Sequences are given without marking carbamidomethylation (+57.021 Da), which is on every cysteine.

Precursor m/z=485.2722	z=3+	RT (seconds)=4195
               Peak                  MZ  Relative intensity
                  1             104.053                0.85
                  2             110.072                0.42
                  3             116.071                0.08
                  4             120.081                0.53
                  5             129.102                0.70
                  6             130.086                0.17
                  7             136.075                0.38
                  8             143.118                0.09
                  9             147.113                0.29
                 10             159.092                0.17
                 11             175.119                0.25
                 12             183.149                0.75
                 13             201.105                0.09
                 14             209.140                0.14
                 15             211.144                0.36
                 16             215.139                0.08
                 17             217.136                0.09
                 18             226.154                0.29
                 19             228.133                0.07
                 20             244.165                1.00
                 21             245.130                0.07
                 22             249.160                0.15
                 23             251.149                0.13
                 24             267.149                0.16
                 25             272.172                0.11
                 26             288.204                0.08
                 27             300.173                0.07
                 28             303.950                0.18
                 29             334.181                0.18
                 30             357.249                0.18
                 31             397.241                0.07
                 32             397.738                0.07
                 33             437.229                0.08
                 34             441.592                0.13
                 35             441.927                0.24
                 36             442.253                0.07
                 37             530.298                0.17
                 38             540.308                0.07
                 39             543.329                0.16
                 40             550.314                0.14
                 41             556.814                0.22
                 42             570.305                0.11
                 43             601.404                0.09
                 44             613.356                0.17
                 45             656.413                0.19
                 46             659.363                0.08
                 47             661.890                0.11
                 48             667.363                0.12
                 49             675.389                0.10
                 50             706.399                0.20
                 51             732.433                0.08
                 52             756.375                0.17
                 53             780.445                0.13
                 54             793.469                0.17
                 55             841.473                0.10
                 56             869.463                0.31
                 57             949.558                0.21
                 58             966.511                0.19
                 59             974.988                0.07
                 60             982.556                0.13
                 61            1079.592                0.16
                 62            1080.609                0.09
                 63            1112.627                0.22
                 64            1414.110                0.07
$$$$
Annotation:
- 147.113: y1
- 244.165: y2
- 357.249: y3
- 543.329: y4
- 272.172: y4 2+
- 656.413: y5
- 793.469: y6
- 397.241: y6 2+
- 949.558: y8
- 1112.627: y9
- 556.814: y9 2+
- 613.356: y10 2+
- 661.890: y11 2+
- 441.592: y11 3+
- 129.102: y1-H2O
- 130.086: y1-NH3
- 226.154: y2-H2O
- 201.105: a2
- 183.149: int PL-CO
- 211.144: int PL
- 251.149: int HL
- 300.173: int LW
- 437.229: int HLW
- 530.298: int PLYGV
- 550.314: int HLWL
- 104.053: imm. M
- 110.072: imm. H
- 136.075: imm. Y
- 159.092: imm. W
Match: MPLYGVHLWLPK
Probability correct: 0.99
Molecular formula: C72H108N16O14S; Calculated monoisotopic mass: 1452.7952 Da; Share of listed intensity explained: 62%; Precursor neutral mass: 1452.795 Da; Order taken from the database: G5-V6

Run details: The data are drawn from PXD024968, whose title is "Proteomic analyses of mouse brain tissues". In terms of species, the sample is from Mus musculus. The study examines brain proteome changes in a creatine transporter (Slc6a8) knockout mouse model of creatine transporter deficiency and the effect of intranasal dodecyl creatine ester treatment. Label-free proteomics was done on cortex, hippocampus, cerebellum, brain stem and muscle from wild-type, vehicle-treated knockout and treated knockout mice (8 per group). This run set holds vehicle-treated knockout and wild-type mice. Proteolytic enzyme: trypsin. Instrument: Q Exactive HF (fragmentation by HCD).